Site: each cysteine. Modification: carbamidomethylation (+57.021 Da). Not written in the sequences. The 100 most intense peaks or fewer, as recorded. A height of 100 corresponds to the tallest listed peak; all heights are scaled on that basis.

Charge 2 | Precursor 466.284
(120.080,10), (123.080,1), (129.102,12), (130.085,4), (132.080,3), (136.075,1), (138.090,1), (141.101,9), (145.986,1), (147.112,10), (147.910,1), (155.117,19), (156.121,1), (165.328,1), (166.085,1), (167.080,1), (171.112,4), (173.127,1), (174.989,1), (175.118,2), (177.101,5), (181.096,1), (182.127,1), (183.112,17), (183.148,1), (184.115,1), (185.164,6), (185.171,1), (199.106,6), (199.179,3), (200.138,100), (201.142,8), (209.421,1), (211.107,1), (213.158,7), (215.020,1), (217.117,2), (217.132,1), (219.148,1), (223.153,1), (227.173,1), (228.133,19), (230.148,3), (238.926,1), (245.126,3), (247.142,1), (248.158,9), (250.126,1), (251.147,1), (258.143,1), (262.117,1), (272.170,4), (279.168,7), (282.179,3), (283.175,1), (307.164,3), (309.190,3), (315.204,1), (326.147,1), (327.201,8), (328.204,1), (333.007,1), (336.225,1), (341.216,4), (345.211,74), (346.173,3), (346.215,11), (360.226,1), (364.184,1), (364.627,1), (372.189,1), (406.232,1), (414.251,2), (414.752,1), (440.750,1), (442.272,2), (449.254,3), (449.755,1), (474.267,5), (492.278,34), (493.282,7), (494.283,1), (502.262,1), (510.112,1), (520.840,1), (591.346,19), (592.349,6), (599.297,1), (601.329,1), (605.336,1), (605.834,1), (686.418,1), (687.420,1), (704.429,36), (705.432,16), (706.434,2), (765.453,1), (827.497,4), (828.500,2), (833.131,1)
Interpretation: NIIVFPTK (prob. 0.99)
Modified residues: none
Formula: C45H74N10O11
Theoretical neutral mass: 930.5539 Da
Share of listed intensity explained: 78%
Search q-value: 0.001
Species: Saccharomyces cerevisiae
Measured neutral mass: 930.553 Da
Termini: one end was not made by the enzyme
Peak labels: a2 200.138, y3 345.211, y6 704.429, y4 492.278, b2 228.133, y5 591.346, y6 isotope 705.432, y1-H2O 129.102, y3 isotope 346.215, y1 147.112, imm(F) 120.080, y2 248.158, a2 isotope 201.142, y3-H2O 327.201, y4 isotope 493.282, int IV 213.158, y5 isotope 592.349, int IV-CO 185.164, int PT 199.106, y4-H2O 474.267, b3 341.216, int PT-CO 171.112, y1-NH3 130.085, y2-H2O 230.148, int FP 245.126, int FPT 346.173, int II-CO 199.179, y6 2nd isotope 706.434, int II 227.173, int IVF 360.226, int FP-CO 217.132, int VF-CO 219.148, y6-H2O 686.418, b2-NH3 211.107, y4 2nd isotope 494.283, int VF 247.142, y3-H2O isotope 328.204, int PT-H2O 181.096

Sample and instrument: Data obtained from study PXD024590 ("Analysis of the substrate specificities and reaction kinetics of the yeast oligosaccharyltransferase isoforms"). Organism: Saccharomyces cerevisiae. Conditions of this sample: strain: BY4742 derivative; material: purified oligosaccharyltransferase complex; genotype: OST3 complex only (ost6 deletion, OST3 overexpression, OST4-1D4 tag); extract: tryptic peptides, EndoH deglycosylated. The peptides come from proteins digested with trypsin. MS instrument: Q Exactive | fragmentation: HCD.